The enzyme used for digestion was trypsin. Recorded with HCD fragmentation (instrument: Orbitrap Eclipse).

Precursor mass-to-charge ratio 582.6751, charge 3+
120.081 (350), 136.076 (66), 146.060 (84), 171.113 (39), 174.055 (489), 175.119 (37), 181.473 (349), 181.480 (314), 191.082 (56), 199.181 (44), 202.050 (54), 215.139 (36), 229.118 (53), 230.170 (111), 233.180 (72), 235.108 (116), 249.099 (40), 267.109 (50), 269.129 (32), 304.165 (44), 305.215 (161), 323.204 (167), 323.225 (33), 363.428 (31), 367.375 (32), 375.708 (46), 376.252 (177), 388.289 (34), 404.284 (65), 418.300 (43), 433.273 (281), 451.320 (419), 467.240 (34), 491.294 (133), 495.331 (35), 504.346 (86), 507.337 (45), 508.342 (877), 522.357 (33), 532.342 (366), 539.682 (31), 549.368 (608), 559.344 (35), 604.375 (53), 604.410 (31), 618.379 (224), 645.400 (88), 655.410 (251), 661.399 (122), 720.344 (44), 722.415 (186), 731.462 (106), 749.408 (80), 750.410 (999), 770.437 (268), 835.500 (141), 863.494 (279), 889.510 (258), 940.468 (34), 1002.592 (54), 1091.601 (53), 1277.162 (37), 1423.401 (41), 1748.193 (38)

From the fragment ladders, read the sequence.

Neutral mass 1745.003 Da (precursor m/z 582.6751, 3+).

y fragments, read from the C-terminus, starting with one water and one proton (19.018):
y1 451.320: +432.302 = K(+304.21)
y2 508.342: +57.022 = G
y3 655.410: +147.068 = F
y4 770.437: +115.027 = D
From: last y ion; to: whole peptide (MH+); difference: 975.57 = a gap (residues unknown)

Reading from the N-terminal end, the b series starts at a proton (1.007):
b1 376.252: +375.245 = A with the terminal +304.21
b2 433.273: +57.021 = G
b3 532.342: +99.069 = V
b 750.410: +218.068 = a gap, perhaps A + M(+15.99), or M + S
b 863.494: +113.084 = L/I
b 1091.601: +228.107 = a gap, perhaps D + L/I, or E + V, or M + P
Taking water and the last b ion from MH+ leaves 636.40 = a gap (residues unknown)

Given the precursor mass, the b ion at 863.494 and the y ion at 770.437 break bonds that are 113.09 apart: L/I

Sequence with mass gaps: [TMTpro]-AGV{218.068}LLDFGK[TMTpro]. L stands for leucine or isoleucine, which have the same mass.

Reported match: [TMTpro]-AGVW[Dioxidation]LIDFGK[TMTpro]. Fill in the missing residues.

218.068 Da is W[Dioxidation], whose residues add up to 218.069.
Whole peptide: calculated 1745.001 Da, measured 1745.003.

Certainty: good, 90%
Assignments: b4 at 750.410 | y2 at 508.342 | y1 at 451.320 | b3 at 532.342 | Imm-F at 120.081 | b2 at 433.273 | b5 at 863.494 | y4 at 770.437 | y3 at 655.410 | a4 at 722.415 | b1 at 376.252 | intact tag at 305.215 | a5 at 835.500 | a3 at 504.346 | internal ID at 229.118 | b7 at 1091.601